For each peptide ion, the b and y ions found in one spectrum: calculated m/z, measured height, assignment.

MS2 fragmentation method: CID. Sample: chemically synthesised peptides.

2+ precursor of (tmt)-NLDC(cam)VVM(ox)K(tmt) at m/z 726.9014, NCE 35
344.213,10 = b(1); 376.276,20 = y(1); 457.297,16 = b(2); 523.311,8 = y(2); 555.298,3 = y(7)^2; 572.324,100 = b(3); 622.380,10 = y(3); 721.448,1 = y(4)
732.355,7 = b(4); 831.423,19 = b(5); 881.479,57 = y(5); 930.492,25 = b(6); 996.506,11 = y(6); 1077.527,5 = b(7); 1109.590,8 = y(7)

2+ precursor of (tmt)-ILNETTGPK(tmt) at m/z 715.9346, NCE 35
316.202,3 = y(4)^2; 343.254,64 = b(1); 376.276,21 = y(1); 456.338,51 = b(2); 473.328,64 = y(2); 530.350,67 = y(3); 544.811,2 = y(8)^2; 570.381,35 = b(3)
631.398,51 = y(4); 699.424,71 = b(4); 732.445,64 = y(5); 800.472,34 = b(5); 861.488,31 = y(6); 901.519,34 = b(6); 958.541,41 = b(7); 975.531,81 = y(7)
1055.593,5 = b(8); 1088.615,100 = y(8)

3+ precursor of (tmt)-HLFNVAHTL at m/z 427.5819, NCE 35
132.102,1 = y(1); 184.118,1 = b(1)^2; 233.150,19 = y(2); 240.660,11 = b(2)^2; 270.661,2 = y(5)^2; 314.194,65 = b(3)^2; 327.682,7 = y(6)^2; 367.229,46 = b(1)
370.208,8 = y(3); 371.216,100 = b(4)^2; 401.216,12 = y(7)^2; 420.750,29 = b(5)^2; 441.246,26 = y(4); 456.269,7 = b(6)^2; 457.758,7 = y(8)^2; 480.313,71 = b(2)
524.798,48 = b(7)^2; 540.314,22 = y(5); 575.322,18 = b(8)^2; 627.382,11 = b(3); 654.357,70 = y(6); 741.424,4 = b(4); 801.425,6 = y(7); 911.530,7 = b(6)

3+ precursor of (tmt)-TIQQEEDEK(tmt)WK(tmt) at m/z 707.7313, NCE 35
331.218,8 = b(1); 376.276,9 = y(1); 444.302,8 = b(2); 460.310,18 = y(3)^2; 524.831,100 = y(4)^2; 562.355,13 = y(2); 572.361,8 = b(3); 582.345,18 = y(5)^2
646.866,11 = y(6)^2; 700.419,3 = b(4); 775.417,4 = y(8)^2; 780.419,16 = b(9)^2; 829.462,10 = b(5); 839.446,8 = y(9)^2; 873.459,12 = b(10)^2; 895.988,24 = y(10)^2
919.613,3 = y(3); 958.504,8 = b(6); 1048.656,3 = y(4); 1073.531,38 = b(7); 1163.682,2 = y(5); 1202.574,6 = b(8)

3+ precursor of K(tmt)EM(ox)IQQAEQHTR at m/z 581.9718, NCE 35
276.167,30 = y(2); 317.675,40 = b(3)^2; 371.186,20 = y(6)^2; 374.217,20 = b(4)^2; 413.226,50 = y(3); 435.215,20 = y(7)^2; 438.247,20 = b(5)^2; 487.308,90 = b(2)
499.244,30 = y(8)^2; 502.276,50 = b(6)^2; 537.794,60 = b(7)^2; 541.284,50 = y(4); 555.786,70 = y(9)^2; 602.316,10 = b(8)^2; 629.304,20 = y(10)^2; 634.343,100 = b(3)
666.345,10 = b(9)^2; 670.327,70 = y(5); 734.874,40 = b(10)^2; 741.364,90 = y(6); 747.427,50 = b(4); 785.398,20 = b(11)^2; 869.422,70 = y(7); 875.486,20 = b(5)
997.481,30 = y(8)

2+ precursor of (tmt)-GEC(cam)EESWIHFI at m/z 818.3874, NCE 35
279.170,2 = y(2); 416.229,16 = y(3); 529.313,4 = y(4); 576.265,1 = b(3); 675.295,3 = y(10)^2; 679.306,100 = b(9)^2; 705.307,5 = b(4); 715.393,4 = y(5)
752.840,58 = b(10)^2; 802.425,5 = y(6); 834.350,7 = b(5); 921.382,9 = b(6); 1107.461,19 = b(7); 1220.546,64 = b(8); 1357.604,2 = b(9)

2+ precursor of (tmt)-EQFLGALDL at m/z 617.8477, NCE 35
247.129,23 = y(2); 359.213,2 = b(1); 360.213,27 = y(3); 431.250,5 = y(4); 487.271,13 = b(2); 488.271,25 = y(5); 601.356,17 = y(6); 634.340,25 = b(3)
747.424,48 = b(4); 748.424,18 = y(7); 804.445,22 = b(5); 875.482,100 = b(6); 876.483,38 = y(8); 988.567,53 = b(7); 1103.593,18 = b(8)

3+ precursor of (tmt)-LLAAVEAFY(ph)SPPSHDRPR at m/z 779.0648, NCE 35
272.172,5 = y(2); 343.254,16 = b(1); 428.273,21 = y(3); 432.725,16 = y(7)^2; 456.338,11 = b(2); 481.252,100 = y(8)^2; 524.768,26 = y(9)^2; 527.375,16 = b(3)
598.413,32 = b(4); 646.283,11 = y(10)^2; 680.359,11 = y(5); 697.481,21 = b(5); 719.817,11 = y(11)^2; 755.335,16 = y(12)^2; 767.391,21 = y(6); 826.524,32 = b(6)
864.443,11 = y(7); 869.391,16 = y(14)^2; 897.561,26 = b(7); 904.909,11 = y(15)^2; 954.461,47 = b(15)^2; 961.496,74 = y(8); 996.970,11 = y(17)^2; 1032.511,21 = b(16)^2
1044.629,16 = b(8); 1081.038,5 = b(17)^2; 1287.659,5 = b(9); 1374.691,79 = b(10)

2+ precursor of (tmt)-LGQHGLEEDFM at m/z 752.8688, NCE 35
297.127,1 = y(2); 361.711,6 = b(5)^2; 400.276,1 = b(2); 418.253,3 = b(6)^2; 482.774,13 = b(7)^2; 528.334,6 = b(3); 547.296,15 = b(8)^2; 604.809,100 = b(9)^2
665.393,11 = b(4); 670.239,1 = y(5); 678.343,40 = b(10)^2; 722.415,4 = b(5); 835.499,9 = b(6); 964.541,6 = b(7); 977.403,3 = y(8); 1093.584,2 = b(8)
1208.611,2 = b(9)

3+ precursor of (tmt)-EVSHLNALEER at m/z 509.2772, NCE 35
175.119,9 = y(1); 304.162,55 = y(2); 341.690,99 = b(4)^2; 359.213,4 = b(1); 398.232,45 = b(5)^2; 422.730,7 = y(7)^2; 433.204,19 = y(3); 455.253,71 = b(6)^2
458.281,6 = b(2); 490.772,52 = b(7)^2; 491.259,28 = y(8)^2; 545.313,34 = b(3); 546.288,35 = y(4); 547.314,28 = b(8)^2; 584.309,3 = y(10)^2; 611.835,82 = b(9)^2
617.325,39 = y(5); 676.356,21 = b(10)^2; 682.372,46 = b(4); 731.368,100 = y(6); 795.456,3 = b(5); 844.452,30 = y(7)

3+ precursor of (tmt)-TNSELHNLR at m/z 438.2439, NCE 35
175.119,7 = y(1); 270.156,52 = y(4)^2; 288.203,11 = y(2); 326.698,60 = y(5)^2; 331.218,7 = b(1); 391.219,3 = y(6)^2; 402.246,76 = y(3); 456.243,14 = b(6)^2
491.757,3 = y(8)^2; 513.264,14 = b(7)^2; 532.293,8 = b(3); 539.305,100 = y(4); 569.806,10 = b(8)^2; 652.389,10 = y(5); 661.335,47 = b(4); 774.419,17 = b(5)
781.432,3 = y(6)

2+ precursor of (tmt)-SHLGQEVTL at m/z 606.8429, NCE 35
233.150,3 = y(2); 376.716,10 = b(5)^2; 441.238,69 = b(6)^2; 454.261,6 = b(2); 490.772,100 = b(7)^2; 541.296,23 = b(8)^2; 567.345,9 = b(3); 589.319,3 = y(5)
624.367,4 = b(4); 752.425,7 = b(5); 759.425,2 = y(7); 881.468,6 = b(6); 980.536,7 = b(7)